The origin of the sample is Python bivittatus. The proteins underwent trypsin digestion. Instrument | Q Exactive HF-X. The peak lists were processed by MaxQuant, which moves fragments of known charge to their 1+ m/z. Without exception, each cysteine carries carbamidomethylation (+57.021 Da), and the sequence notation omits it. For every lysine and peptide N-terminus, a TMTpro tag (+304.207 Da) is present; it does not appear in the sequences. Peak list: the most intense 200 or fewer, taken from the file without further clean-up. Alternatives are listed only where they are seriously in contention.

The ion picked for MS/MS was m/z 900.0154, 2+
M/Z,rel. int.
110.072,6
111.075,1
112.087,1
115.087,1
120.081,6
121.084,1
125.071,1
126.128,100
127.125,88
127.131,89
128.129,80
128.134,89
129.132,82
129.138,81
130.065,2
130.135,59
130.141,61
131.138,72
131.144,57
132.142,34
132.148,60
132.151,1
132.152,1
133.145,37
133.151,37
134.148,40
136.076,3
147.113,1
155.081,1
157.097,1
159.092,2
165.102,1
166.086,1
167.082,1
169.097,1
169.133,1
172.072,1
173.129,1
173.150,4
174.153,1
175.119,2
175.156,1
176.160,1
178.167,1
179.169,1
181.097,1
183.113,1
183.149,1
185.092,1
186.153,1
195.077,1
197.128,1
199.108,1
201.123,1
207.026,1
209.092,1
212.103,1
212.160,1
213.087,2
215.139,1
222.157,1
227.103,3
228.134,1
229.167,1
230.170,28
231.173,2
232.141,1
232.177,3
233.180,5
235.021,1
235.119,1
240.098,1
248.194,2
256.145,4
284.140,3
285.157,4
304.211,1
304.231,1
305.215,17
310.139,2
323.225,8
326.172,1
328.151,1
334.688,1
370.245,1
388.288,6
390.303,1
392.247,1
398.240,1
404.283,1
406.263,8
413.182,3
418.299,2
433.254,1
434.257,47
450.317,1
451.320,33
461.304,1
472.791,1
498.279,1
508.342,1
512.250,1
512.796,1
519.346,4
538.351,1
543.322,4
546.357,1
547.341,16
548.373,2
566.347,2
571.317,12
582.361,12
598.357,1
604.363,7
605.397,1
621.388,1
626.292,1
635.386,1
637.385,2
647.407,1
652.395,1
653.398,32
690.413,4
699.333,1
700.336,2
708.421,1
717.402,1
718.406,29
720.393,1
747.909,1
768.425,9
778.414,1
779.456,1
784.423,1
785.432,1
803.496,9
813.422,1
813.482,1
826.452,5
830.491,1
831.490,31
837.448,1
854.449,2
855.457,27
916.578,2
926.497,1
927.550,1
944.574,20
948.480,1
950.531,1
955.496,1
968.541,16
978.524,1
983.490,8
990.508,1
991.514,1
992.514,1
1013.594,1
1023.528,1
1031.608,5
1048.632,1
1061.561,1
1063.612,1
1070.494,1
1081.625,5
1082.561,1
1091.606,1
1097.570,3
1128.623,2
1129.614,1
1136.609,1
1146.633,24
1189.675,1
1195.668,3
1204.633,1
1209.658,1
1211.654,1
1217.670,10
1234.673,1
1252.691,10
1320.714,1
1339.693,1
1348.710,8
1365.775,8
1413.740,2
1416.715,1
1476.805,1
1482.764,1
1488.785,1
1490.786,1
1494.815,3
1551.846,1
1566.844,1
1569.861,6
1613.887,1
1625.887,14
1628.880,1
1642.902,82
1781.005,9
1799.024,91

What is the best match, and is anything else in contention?
EIGNIISDAMK
Certainty: 99%
Other possibilities: none in contention

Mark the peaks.
126.128 = reporter | 127.125 = reporter | 127.131 = reporter | 128.129 = reporter | 128.134 = reporter | 129.132 = reporter | 129.138 = reporter | 130.135 = reporter | 130.141 = reporter | 131.138 = reporter | 131.144 = reporter | 132.142 = reporter | 132.148 = reporter | 132.151 = reporter | 132.152 = reporter | 133.145 = reporter | 133.151 = reporter | 134.148 = reporter | 172.072 = internal GN | 173.129 = internal IS-CO | 183.113 = internal IS-H2O | 201.123 = internal IS | 228.134 = internal NI | 285.157 = internal IGN | 305.215 = cleaved tag | 398.240 = internal IGNI | 406.263 = a1 | 434.257 = b1 | 451.320 = y1 | 519.346 = a2 | 547.341 = b2 | 582.361 = y2 | 604.363 = b3 | 635.386 = y3-H2O | 653.398 = y3 | 690.413 = a4 | 718.406 = b4 | 768.425 = y4 | 803.496 = a5 | 813.482 = b5-H2O | 831.490 = b5 | 837.448 = y5-H2O | 855.457 = y5 | 916.578 = a6 | 927.550 = b6-NH3 | 944.574 = b6 | 950.531 = y6-H2O | 968.541 = y6 | 1013.594 = b7-H2O | 1031.608 = b7 | 1063.612 = y7-H2O | 1081.625 = y7 | 1128.623 = b8-H2O | 1146.633 = b8 | 1189.675 = a9 | 1195.668 = y8 | 1217.670 = b9 | 1234.673 = y9-H2O | 1252.691 = y9 | 1320.714 = a10 | 1348.710 = b10 | 1365.775 = y10 | 1799.024 = precursor

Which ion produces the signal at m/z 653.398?
The signal at m/z 653.398 is annotated y3: the last 3 residues (AMK), charge 1+.

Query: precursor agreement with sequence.
The theoretical value, m/z 900.0151, yields a relative error of +0.4 ppm.

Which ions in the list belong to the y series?
y1, y2, y3, y4, y5, y6, y7, y8, y9 and y10.

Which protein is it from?
60 kDa heat shock protein, mitochondrial (HSPD1, A0A9F2RBB2), residues 181 to 191.